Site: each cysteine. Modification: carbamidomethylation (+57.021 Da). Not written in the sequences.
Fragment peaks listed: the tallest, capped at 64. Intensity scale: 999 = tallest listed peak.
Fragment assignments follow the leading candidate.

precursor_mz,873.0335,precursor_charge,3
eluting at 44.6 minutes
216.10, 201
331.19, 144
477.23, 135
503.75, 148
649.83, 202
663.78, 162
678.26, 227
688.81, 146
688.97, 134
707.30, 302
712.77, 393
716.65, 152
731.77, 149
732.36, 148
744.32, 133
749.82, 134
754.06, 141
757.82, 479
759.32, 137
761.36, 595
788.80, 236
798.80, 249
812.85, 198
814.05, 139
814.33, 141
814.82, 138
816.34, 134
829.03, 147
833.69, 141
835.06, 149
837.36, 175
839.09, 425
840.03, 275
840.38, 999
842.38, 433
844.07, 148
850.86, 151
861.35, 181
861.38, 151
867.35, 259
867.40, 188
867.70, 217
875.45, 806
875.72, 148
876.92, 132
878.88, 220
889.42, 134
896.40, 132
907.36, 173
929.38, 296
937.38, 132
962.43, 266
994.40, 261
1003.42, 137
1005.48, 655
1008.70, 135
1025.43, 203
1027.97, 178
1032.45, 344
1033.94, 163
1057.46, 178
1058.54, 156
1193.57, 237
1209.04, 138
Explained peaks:
331.19 y3
761.36 y7
1005.48 y9
1193.57 y11
994.40 b8
712.77 b12²⁺
477.23 b9-H3PO4²⁺
663.78 b12-H3PO4²⁺
707.30 b13-H3PO4²⁺
757.82 b14-H3PO4²⁺
840.38 parent-H3PO4³⁺
867.35 parent-NH3³⁺
Rank 1: S(ph)KDHFGLEGDEESTMLEDSVSPK (strong)
Modifications: phosphorylation on S1
Monoisotopic mass: 2616.0939 Da
Cleavages seen: 5 of 22
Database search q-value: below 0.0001
Source protein: Talin-1 (TLN1, Q9Y490)
Residues: 405-427
Measured neutral mass: 2616.079 Da
Order taken from the database: S1-E8, G9-E12, S13-T14, M15-L16, E17-V20, S21-K23

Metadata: Sampled organism(s): Homo sapiens. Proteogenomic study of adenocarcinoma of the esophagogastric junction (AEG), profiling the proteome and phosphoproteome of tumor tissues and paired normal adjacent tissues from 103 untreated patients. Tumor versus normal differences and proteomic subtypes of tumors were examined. Digested with trypsin. Data acquired on autoflex.